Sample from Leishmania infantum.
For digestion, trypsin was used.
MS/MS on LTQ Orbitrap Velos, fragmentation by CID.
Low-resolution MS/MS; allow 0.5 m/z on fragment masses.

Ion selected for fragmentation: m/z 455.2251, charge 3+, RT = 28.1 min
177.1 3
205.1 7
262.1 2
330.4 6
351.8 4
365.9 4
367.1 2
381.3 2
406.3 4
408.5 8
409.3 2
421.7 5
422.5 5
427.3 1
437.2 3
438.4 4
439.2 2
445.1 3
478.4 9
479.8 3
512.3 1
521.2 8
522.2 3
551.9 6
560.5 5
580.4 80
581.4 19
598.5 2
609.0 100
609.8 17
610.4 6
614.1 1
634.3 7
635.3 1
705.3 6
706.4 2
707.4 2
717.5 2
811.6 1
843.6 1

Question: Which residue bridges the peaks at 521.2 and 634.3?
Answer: The observed gap, 113.1, agrees with the residue mass of leucine or isoleucine (L/I), 113.1.

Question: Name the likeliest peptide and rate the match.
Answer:
1. FGGFLHALDAC[Carbamidomethyl]R	confident

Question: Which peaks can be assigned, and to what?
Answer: 177.1 [a(2)], 205.1 [b(2)], 262.1 [b(3)], 330.4 [b(6)^2], 365.9 [b(7)^2], 421.7 [y(7)^2], 478.4 [y(8)^2], 479.8 [b(9)^2], 521.2 [y(4)], 551.9 [y(9)^2], 580.4 [y(10)^2], 609.0 [y(11)^2], 634.3 [y(5)], 635.3 [y(5) iso1], 705.3 [y(6)], 706.4 [y(6) iso1]